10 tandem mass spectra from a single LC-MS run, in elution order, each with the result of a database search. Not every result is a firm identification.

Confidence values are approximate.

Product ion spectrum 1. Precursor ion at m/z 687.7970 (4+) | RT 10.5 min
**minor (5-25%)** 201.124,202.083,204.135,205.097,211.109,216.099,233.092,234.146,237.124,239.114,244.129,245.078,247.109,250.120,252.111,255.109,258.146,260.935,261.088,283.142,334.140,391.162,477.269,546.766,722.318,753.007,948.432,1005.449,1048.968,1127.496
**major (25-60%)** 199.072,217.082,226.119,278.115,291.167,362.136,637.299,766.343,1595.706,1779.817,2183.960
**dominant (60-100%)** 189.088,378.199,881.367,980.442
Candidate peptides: {"DTYNASSNDGKDEAGNKVDEC[Carbamidomethyl]VSSGK at M+1": "45%", "DTYNASSNDGKDEAGN[Deamidated]KVDEC[Carbamidomethyl]VSSGK": "25%", "DTYNASSN[Deamidated]DGKDEAGNKVDEC[Carbamidomethyl]VSSGK": "10%"}
Matched peaks (top candidate): 189.088 -> a2, 199.072 -> b2-H2O, 202.083 -> internal-SN, 204.135 -> y2, 217.082 -> b2, 244.129 -> internal-KD, 245.078 -> internal-DE, 250.120 -> internal-YN-CO, 278.115 -> internal-YN, 291.167 -> y3, 362.136 -> b3-H2O, 378.199 -> y4, 477.269 -> y5, 637.299 -> y6, 766.343 -> y7, 881.367 -> y8, 980.442 -> y9, 1127.496 -> y22^2, 1779.817 -> y17

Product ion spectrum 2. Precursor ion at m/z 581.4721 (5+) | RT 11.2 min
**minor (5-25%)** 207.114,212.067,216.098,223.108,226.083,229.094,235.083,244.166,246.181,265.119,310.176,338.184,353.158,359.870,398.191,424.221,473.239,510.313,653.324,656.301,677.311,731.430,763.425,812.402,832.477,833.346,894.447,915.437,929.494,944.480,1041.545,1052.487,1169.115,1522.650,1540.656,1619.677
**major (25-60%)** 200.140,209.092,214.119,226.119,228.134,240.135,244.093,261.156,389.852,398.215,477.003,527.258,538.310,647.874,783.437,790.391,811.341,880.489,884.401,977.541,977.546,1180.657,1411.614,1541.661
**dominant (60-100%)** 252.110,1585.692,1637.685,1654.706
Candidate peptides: {"NVQSHLTNNQINENMNHMKQ[Deamidated]EHNK": "95%"}
Molecular formula: C117H187N41O42S2
Precursor error: +1.5 ppm
Share of listed intensity explained: 30%
Bond coverage: 12 of 23
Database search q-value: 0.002
Protein match: AAA family ATPase, putative (PF3D7_0814300, Q8IAX9)
Matched peaks: 214.119 -> b2, 261.156 -> y2, 338.184 -> internal-SHL, 353.158 -> internal-QSH, 398.215 -> y3, 527.258 -> y4, 656.301 -> y5, 884.401 -> y14^2, 894.447 -> b8, 915.437 -> y7, 1052.487 -> y8, 1411.614 -> y11, 1522.650 -> y12-H2O, 1540.656 -> y12, 1637.685 -> y13-NH3, 1654.706 -> y13

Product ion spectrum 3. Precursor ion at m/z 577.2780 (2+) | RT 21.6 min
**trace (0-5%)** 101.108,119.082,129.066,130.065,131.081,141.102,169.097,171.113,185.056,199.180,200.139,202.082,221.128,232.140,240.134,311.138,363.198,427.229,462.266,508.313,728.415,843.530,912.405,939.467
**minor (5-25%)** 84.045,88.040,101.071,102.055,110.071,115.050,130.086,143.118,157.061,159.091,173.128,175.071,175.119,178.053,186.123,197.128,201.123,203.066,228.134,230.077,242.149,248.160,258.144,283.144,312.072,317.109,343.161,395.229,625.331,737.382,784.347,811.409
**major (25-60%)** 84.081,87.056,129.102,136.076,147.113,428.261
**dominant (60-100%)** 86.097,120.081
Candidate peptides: {"SDNVNDIFTK at M+1": "90%"}
Molecular formula: C49H77N13O19
Share of listed intensity explained: 54%
Bond coverage: 7 of 9
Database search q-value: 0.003
Protein match: non-specific serine/threonine protein kinase (PF3D7_0708300, Q8IC06)
Matched peaks: 84.081 -> imm(K-NH3), 86.097 -> imm(L/I), 87.056 -> imm(N), 88.040 -> imm(D), 101.108 -> imm(K), 120.081 -> imm(F), 129.102 -> y1-H2O, 130.086 -> y1-NH3, 147.113 -> y1, 175.071 -> a2, 185.056 -> b2-H2O, 203.066 -> b2, 248.160 -> y2, 317.109 -> b3, 343.161 -> internal-NDI, 395.229 -> y3, 508.313 -> y4, 737.382 -> y6

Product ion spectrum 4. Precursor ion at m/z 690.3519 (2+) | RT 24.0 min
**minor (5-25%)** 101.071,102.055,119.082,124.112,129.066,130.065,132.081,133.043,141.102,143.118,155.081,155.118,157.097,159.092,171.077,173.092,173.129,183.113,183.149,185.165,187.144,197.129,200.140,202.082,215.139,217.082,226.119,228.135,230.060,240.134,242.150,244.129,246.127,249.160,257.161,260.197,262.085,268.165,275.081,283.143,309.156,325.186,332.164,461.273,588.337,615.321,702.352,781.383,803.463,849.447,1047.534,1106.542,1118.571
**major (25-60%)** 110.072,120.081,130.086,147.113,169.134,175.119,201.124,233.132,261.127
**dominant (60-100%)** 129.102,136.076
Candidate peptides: {"M[Oxidation]LADELGTASNIK at M+1": "99%"}
Molecular formula: C57H99N15O22S
Share of listed intensity explained: 36%
Bond coverage: 6 of 12
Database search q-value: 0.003
Protein match: Eukaryotic peptide chain release factor subunit 1 (PF3D7_0212300, O96203)
Matched peaks: 102.055 -> imm(E), 129.102 -> y1-H2O, 130.086 -> y1-NH3, 147.113 -> y1, 197.129 -> b2-CH4SO, 233.132 -> a2, 260.197 -> y2, 261.127 -> b2, 268.165 -> b3-CH4SO, 332.164 -> b3, 461.273 -> y4, 803.463 -> y8, 1047.534 -> y10, 1118.571 -> y11

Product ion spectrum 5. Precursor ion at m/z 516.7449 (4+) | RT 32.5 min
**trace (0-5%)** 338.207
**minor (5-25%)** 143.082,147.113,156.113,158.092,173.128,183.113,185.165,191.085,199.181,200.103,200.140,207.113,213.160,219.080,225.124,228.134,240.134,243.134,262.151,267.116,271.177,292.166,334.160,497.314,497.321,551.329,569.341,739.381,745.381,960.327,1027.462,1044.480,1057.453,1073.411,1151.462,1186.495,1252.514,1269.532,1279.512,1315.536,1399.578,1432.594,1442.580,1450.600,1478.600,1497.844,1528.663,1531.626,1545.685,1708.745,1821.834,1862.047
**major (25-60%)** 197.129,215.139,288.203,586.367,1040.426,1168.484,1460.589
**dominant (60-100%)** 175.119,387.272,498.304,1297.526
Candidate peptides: {"ELLYKEEDQEYAQVLR and a calcium ion in place of two protons (+37.947 Da), position not fixed by the fragments": "90%"}
Protein match: Eukaryotic translation initiation factor 4C (PF3D7_1143400, Q8IHT2)
Matched peaks: 158.092 -> y1-NH3, 175.119 -> y1, 185.165 -> internal-VL-CO, 200.103 -> internal-AQ, 200.140 -> internal-QV-CO, 213.160 -> internal-VL, 215.139 -> a2, 225.124 -> b2-H2O, 228.134 -> internal-QV, 243.134 -> b2, 271.177 -> y2-NH3, 288.203 -> y2, 292.166 -> internal-YK, 338.207 -> b3-H2O, 387.272 -> y3, 497.321 -> y4-H2O, 498.304 -> y4-NH3, 569.341 -> y5-NH3, 586.367 -> y5, 1027.462 -> y8-NH3, 1044.480 -> y8, 1297.526 -> b10-H2O, 1315.536 -> b10, 1399.578 -> y11-H2O, 1450.600 -> a11, 1460.589 -> b11-H2O, 1478.600 -> b11, 1528.663 -> y12-NH3, 1531.626 -> b12-H2O, 1545.685 -> y12, 1708.745 -> y13, 1821.834 -> y14

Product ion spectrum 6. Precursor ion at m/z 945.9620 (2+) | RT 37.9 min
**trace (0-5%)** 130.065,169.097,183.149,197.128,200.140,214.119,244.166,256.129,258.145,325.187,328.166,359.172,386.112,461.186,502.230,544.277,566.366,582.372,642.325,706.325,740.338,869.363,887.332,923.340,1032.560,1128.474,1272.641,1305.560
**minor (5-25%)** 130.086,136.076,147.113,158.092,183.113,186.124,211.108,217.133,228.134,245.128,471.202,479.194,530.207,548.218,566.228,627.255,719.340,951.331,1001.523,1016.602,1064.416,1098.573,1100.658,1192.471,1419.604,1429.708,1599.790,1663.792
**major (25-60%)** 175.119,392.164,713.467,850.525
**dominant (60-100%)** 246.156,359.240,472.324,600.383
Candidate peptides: {"INPFM[Oxidation]SSPC[Trioxidation]HIQIIAR": "90%"}
Molecular formula: C81H131N23O25S2
Precursor error: -1.8 ppm
Share of listed intensity explained: 78%
Bond coverage: 13 of 15
Protein match: Large ribosomal subunit protein uL22 (PF3D7_1351400, Q8IDI5)
Matched peaks: 158.092 -> y1-NH3, 175.119 -> y1, 200.140 -> a2, 211.108 -> b2-NH3, 217.133 -> internal-PF-CO, 228.134 -> b2, 245.128 -> internal-PF, 246.156 -> y2, 325.187 -> b3, 359.172 -> internal-NPF, 359.240 -> y3, 386.112 -> internal-PC[Trioxidation]H, 392.164 -> internal-PFM[Oxidation], 472.324 -> y4, 479.194 -> internal-PFM[Oxidation]S, 566.228 -> internal-PFM[Oxidation]SS, 600.383 -> y5, 627.255 -> internal-PC[Trioxidation]HIQ, 642.325 -> b6-CH4SO, 706.325 -> b6, 713.467 -> y6, 740.338 -> internal-PC[Trioxidation]HIQI, 850.525 -> y7, 1001.523 -> y8, 1098.573 -> y9, 1272.641 -> y11, 1419.604 -> b12, 1599.790 -> y14-CH4SO, 1663.792 -> y14

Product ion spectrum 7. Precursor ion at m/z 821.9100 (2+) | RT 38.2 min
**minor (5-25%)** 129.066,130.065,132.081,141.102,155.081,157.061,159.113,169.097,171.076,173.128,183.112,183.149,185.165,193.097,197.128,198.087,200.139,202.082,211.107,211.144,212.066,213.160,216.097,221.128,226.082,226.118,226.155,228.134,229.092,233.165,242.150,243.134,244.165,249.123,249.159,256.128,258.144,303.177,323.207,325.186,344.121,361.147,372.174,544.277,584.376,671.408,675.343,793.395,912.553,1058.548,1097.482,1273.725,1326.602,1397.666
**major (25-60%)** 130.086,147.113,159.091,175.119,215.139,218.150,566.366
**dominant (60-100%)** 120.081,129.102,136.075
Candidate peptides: {"NNDQLTFLETQVAK and a sodium ion in place of a proton (+21.982 Da), position not fixed by the fragments": "90%"}
Protein match: High molecular weight rhoptry protein 2 (RhopH2, C0H571)
Matched peaks: 120.081 -> imm(F), 129.102 -> y1-H2O, 130.086 -> y1-NH3, 147.113 -> y1, 200.139 -> y2-H2O, 212.066 -> b2-NH3, 218.150 -> y2, 229.092 -> b2, 344.121 -> b3, 793.395 -> y7-NH3, 1058.548 -> y9, 1097.482 -> b9, 1326.602 -> b11

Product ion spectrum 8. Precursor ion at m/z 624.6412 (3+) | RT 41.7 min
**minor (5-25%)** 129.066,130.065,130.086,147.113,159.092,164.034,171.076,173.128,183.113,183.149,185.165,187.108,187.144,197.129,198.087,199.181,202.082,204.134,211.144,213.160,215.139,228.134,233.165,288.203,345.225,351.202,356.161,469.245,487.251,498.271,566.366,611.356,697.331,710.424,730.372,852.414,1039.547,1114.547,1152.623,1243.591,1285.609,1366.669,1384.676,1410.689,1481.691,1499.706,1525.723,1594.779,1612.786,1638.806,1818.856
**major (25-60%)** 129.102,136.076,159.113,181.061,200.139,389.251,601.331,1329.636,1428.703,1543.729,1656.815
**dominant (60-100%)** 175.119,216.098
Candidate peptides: {"SQIDVSVIYVEPDTLR with a calcium ion in place of two protons (+37.947 Da); the site is not settled": "90%"}
Protein match: 40S ribosomal protein S17, putative (PF3D7_1242700, Q8I502)
Matched peaks: 136.076 -> imm(Y), 159.113 -> internal-VS-CO, 175.119 -> y1, 185.165 -> internal-VI-CO, 187.108 -> internal-VS, 187.144 -> internal-TL-CO, 197.129 -> internal-TL-H2O, 198.087 -> b2-H2O, 213.160 -> internal-VI, 215.139 -> internal-TL, 216.098 -> b2, 288.203 -> y2, 389.251 -> y3, 487.251 -> y4-NH3, 601.331 -> y5, 1329.636 -> y11, 1410.689 -> y12-H2O, 1428.703 -> y12, 1525.723 -> y13-H2O, 1543.729 -> y13, 1638.806 -> y14-H2O, 1656.815 -> y14

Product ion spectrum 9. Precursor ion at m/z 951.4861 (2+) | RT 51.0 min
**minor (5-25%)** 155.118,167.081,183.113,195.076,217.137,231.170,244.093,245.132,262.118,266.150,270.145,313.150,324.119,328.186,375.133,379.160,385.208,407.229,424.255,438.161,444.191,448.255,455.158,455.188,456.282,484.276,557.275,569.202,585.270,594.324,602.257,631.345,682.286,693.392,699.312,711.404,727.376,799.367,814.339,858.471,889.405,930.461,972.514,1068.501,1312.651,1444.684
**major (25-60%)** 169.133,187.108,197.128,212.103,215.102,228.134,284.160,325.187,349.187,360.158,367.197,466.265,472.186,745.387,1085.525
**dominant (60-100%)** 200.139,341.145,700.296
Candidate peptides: {"NLPVSTVFNPNEMIDVI": "99%"}
Molecular formula: C85H136N20O27S
Precursor error: -1.5 ppm
Share of listed intensity explained: 52%
Bond coverage: 8 of 16
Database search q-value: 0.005
Protein match: 60S ribosomal protein L3 (PF3D7_1027800, Q8IJC6)
Peptide ends: one end was not made by the enzyme
Matched peaks: 200.139 -> a2, 228.134 -> b2, 231.170 -> y2, 266.150 -> internal-PVS-H2O, 284.160 -> internal-PVS, 325.187 -> b3, 328.186 -> y3-H2O, 341.145 -> internal-PNE, 360.158 -> internal-MID, 375.133 -> internal-NEM, 385.208 -> internal-PVST, 407.229 -> b4-NH3, 424.255 -> b4, 455.188 -> internal-NPNE, 472.186 -> internal-PNEM, 484.276 -> internal-PVSTV, 585.270 -> internal-PNEMI, 594.324 -> b6-H2O, 631.345 -> internal-PVSTVF, 693.392 -> b7-H2O, 700.296 -> internal-PNEMID, 711.404 -> b7, 858.471 -> b8, 930.461 -> y8, 972.514 -> b9, 1312.651 -> b12

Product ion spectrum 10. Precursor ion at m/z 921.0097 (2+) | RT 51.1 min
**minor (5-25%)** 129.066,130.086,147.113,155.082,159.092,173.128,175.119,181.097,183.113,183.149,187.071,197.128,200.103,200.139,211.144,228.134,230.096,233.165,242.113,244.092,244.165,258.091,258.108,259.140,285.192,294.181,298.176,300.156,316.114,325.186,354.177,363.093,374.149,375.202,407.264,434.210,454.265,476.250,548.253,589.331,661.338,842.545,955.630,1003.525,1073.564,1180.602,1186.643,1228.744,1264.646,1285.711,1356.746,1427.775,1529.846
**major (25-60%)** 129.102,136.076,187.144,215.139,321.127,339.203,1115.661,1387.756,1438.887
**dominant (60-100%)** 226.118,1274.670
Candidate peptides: {"GAAITAAVIALNADIPQLP + a sodium ion in place of a proton (+21.982 Da) (site open)": "90%"}
Protein match: Hexokinase (HK, Q02155)
Matched peaks: 129.066 -> b2, 200.103 -> b3, 211.144 -> y2-H2O, 339.203 -> y3-H2O, 454.265 -> y4, 1073.564 -> y10, 1186.643 -> y11, 1274.670 -> b14, 1285.711 -> y12, 1356.746 -> y13, 1387.756 -> b15, 1427.775 -> y14

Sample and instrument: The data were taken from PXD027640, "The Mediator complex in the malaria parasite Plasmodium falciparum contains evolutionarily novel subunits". In terms of species, the sample is from Plasmodium falciparum 3D7. Sample details: strain: 3D7; genotype: PfMed31 HA-tagged; treatment: bait: PfMed31-HA. The proteins underwent trypsin digestion. Instrument of acquisition: Q Exactive.